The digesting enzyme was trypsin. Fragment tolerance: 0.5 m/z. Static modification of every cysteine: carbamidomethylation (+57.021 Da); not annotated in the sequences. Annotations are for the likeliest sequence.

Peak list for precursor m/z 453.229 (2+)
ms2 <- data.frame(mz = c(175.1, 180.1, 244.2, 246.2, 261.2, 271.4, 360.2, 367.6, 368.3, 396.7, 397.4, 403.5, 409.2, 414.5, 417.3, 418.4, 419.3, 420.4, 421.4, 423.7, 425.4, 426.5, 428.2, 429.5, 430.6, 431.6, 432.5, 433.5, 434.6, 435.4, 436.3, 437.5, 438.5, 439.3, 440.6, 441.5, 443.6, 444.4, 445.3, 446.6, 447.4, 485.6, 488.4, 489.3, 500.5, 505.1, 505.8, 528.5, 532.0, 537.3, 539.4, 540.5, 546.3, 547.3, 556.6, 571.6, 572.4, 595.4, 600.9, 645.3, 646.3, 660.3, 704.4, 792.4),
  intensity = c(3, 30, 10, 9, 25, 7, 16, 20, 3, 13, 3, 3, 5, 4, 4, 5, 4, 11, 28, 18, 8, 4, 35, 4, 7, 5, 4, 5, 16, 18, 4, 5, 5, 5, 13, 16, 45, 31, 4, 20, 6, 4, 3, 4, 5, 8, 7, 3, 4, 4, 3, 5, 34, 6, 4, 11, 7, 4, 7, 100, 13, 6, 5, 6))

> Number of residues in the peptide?
Number of residues: 8.

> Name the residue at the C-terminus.
R = arginine.

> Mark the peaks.
645.3 is y6, 546.3 is y5, 261.2 is b2, 360.2 is b3, 396.7 is y7 2+, 646.3 is y6 iso1, 246.2 is y2, 547.3 is y5 iso1, 792.4 is y7, 660.3 is b6, 489.3 is y4, 417.3 is b4, 175.1 is y1

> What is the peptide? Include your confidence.
* IM(ox)VGNEAR	99%

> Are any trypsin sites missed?
The peptide contains none.

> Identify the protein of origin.
Heat shock 70 kDa protein 12B (A0A8W8L1B7), residues 493 to 500 (other genes whose proteins hold it: 1).

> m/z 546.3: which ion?
The ion y5 accounts for m/z 546.3: the last 5 residues (GNEAR), charge 1+.